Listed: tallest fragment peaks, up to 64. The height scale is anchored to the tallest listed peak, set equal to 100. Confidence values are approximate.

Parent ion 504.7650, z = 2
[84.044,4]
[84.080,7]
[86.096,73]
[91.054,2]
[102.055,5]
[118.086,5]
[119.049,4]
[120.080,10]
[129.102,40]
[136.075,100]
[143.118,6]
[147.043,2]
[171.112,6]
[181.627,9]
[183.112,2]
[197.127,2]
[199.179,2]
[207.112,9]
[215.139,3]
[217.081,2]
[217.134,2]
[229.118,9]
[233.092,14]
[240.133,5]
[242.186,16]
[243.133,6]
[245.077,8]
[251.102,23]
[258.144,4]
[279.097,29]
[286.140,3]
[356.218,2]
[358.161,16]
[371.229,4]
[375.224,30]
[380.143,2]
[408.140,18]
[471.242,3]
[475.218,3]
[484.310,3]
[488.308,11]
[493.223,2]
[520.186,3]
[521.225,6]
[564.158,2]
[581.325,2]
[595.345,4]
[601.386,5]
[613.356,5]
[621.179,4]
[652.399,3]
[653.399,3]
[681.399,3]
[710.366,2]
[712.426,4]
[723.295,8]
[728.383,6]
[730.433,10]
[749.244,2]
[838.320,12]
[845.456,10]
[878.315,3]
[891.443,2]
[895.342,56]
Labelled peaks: 84.044 [imm E-18] | 84.080 [imm K-17] | 86.096 [imm L/I] | 102.055 [imm E] | 118.086 [y1] | 136.075 [imm Y] | 215.139 [EI-28 internal] | 217.081 [DE-28 internal] | 229.118 [y2-18] | 240.133 [KE-18 internal] | 242.186 [IK internal] | 243.133 [EI internal] | 245.077 [DE internal] | 251.102 [a2] | 258.144 [KE internal] | 279.097 [b2] | 356.218 [EII internal] | 358.161 [DEI internal] | 371.229 [IKE internal] | 375.224 [y3] | 380.143 [a3] | 408.140 [b3] | 471.242 [DEII internal] | 484.310 [EIIK internal] | 488.308 [y4] | 521.225 [b4] | 601.386 [y5] | 712.426 [y6-18] | 730.433 [y6] | 845.456 [y7] | 891.443 [b7]
Possible identities: {"YDEIIKEV": "confident"}
Modifications: none; Molecular formula: C46H73N9O16; Calculated monoisotopic mass: 1007.5175 Da; Matched intensity: 64%; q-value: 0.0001; Neutral mass: 1007.515 Da

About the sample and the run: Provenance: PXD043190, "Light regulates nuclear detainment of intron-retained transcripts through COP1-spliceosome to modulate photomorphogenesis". Derived from Arabidopsis thaliana. Sample details: genotype: DCS1 overexpression (YFP tag); treatment: immunoprecipitation bait DCS1 (YFP tag). Proteolysis: trypsin. Mass spectrometer: Orbitrap Fusion. Fragmentation method: HCD.